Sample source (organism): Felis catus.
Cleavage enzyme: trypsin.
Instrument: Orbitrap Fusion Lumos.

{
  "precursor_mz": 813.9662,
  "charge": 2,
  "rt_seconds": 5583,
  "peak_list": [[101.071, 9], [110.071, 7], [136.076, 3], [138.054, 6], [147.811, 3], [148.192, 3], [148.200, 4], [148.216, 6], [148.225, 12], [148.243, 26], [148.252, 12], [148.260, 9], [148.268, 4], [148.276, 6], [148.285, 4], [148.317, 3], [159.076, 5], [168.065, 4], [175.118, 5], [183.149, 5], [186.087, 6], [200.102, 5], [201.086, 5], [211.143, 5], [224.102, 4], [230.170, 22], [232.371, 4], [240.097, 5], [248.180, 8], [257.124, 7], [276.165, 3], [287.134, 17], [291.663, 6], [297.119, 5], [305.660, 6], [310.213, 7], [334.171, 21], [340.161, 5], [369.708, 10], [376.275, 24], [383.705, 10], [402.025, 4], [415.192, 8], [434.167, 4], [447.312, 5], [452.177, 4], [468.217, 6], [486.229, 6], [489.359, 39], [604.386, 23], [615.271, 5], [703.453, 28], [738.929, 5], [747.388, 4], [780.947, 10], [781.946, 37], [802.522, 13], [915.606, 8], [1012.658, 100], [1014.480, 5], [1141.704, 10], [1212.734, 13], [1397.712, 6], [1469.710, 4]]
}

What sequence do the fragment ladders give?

Precursor record: m/z 813.9662 | charge 2+ | neutral mass 1625.918 Da.

y ions read from the C-terminal end; the starting point is water plus a proton (19.018):
y1 376.275: +357.257 = K(+229.16)
y2 489.359: +113.084 = L/I
y3 604.386: +115.027 = D
y4 703.453: +99.067 = V
y5 802.522: +99.069 = V
y6 915.606: +113.084 = L/I
y7 1012.658: +97.052 = P
y8 1141.704: +129.046 = E
y9 1212.734: +71.030 = A
Gap between the last y ion and the whole peptide (MH+): 414.19 = a gap (residues unknown)

b ions read from the N-terminal end; the starting point is a proton (1.007):
b2 159.076: +158.069 = perhaps A + S, or G + T (order unknown)
b3 287.134: +128.058 = Q
b4 415.192: +128.058 = Q
b5 486.229: +71.037 = A
b6 615.271: +129.042 = E

From these steps alone: <158.069>QQAEPLVVDLK[TMT6plex]. L is written for L/I.

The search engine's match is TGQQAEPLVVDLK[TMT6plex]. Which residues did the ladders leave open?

- TG: calculated 158.069, observed 158.069
Whole peptide: calculated 1625.919 Da, measured 1625.918.

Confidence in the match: 99%
Peak labels: 101.071 (immonium Q) | 159.076 (b2+) | 183.149 (internal-PL-CO) | 186.087 (internal-GQ) | 200.102 (internal-QA) | 201.086 (internal-AE) | 211.143 (internal-PL) | 230.170 (whole tag) | 257.124 (internal-QQ) | 287.134 (b3+) | 310.213 (internal-PLV) | 376.275 (y1+) | 415.192 (b4+) | 468.217 (b5-H2O+) | 486.229 (b5+) | 489.359 (y2+) | 604.386 (y3+) | 615.271 (b6+) | 703.453 (y4+) | 802.522 (y5+) | 915.606 (y6+) | 1012.658 (y7+) | 1141.704 (y8+) | 1212.734 (y9+)